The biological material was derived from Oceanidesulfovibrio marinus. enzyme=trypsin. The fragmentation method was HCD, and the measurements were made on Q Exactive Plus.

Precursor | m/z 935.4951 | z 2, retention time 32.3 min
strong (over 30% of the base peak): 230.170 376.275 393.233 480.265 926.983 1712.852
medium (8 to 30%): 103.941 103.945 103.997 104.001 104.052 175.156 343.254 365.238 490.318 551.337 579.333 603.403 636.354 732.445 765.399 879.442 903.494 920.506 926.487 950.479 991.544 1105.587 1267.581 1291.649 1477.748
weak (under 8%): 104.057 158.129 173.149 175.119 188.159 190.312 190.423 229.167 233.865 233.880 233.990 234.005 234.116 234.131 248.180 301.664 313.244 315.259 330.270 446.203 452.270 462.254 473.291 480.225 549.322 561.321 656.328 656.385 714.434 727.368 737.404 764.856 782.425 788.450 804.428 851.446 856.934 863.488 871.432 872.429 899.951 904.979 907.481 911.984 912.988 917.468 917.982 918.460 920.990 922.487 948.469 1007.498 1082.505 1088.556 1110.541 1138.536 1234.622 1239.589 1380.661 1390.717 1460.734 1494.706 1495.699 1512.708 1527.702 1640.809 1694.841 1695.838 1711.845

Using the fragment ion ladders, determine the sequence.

The precursor appears at m/z 935.4951 with charge 2+; its neutral mass is 1868.976 Da.

From a start of water plus a proton (19.018), the y ions read from the C-terminal end:
y1 376.275: +357.257 = K(+229.16)
y2 490.318: +114.043 = N
y3 603.403: +113.085 = L/I
y4 732.445: +129.042 = E
y5 863.488: +131.043 = M
y6 920.506: +57.018 = G
y7 991.544: +71.038 = A
y8 1105.587: +114.043 = N
y9 1234.622: +129.035 = E
y10 1291.649: +57.027 = G
y11 1390.717: +99.068 = V
y12 1477.748: +87.031 = S
The whole peptide (MH+) lies 392.23 above the last y ion, matching Y with the terminal +229.16

b series, read from the N-terminus, starting from a proton (1.007):
b1 393.233: +392.226 = Y with the terminal +229.16
b2 480.265: +87.032 = S
b3 579.333: +99.068 = V
b4 636.354: +57.021 = G
b5 765.399: +129.045 = E
b6 879.442: +114.043 = N
b7 950.479: +71.037 = A
b8 1007.498: +57.019 = G
b9 1138.536: +131.038 = M
b10 1267.581: +129.045 = E
b11 1380.661: +113.080 = L/I
b12 1494.706: +114.045 = N
Final b -> MH+ less water: 357.27 = K(+229.16)

Match = (tmt)-YSVGENAGMELNK(tmt), mass (calc.) = 1868.971 Da. The masses do not tell L from I, so that choice is not read from the ladders.

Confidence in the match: secure, 99%
What each peak is: 230.17: cleaved tag; 926.98: parent-17^2; 393.23: b1; 376.28: y1; 480.27: b2; 579.33: b3; 490.32: y2; 1291.65: y10; 603.40: y3; 926.49: parent-18^2; 765.40: b5; 920.51: y6; 1477.75: y12; 365.24: a1; 1105.59: y8; 879.44: b6; 950.48: b7; 1267.58: b10; 732.45: y4; 991.54: y7; 551.34: a3; 636.35: b4; 104.05: M immonium; 1390.72: y11; 1380.66: b11; 1495.70: b12+i; 1138.54: b9; 1007.50: b8; 1494.71: b12; 561.32: b3-18; 863.49: y5; 737.40: a5; 452.27: a2; 1234.62: y9; 473.29: y2-17; 922.49: a7; 714.43: y4-18; 1088.56: y8-17; 462.25: b2-18; 1460.73: y12-17; 851.45: a6; 1239.59: a10; 1110.54: a9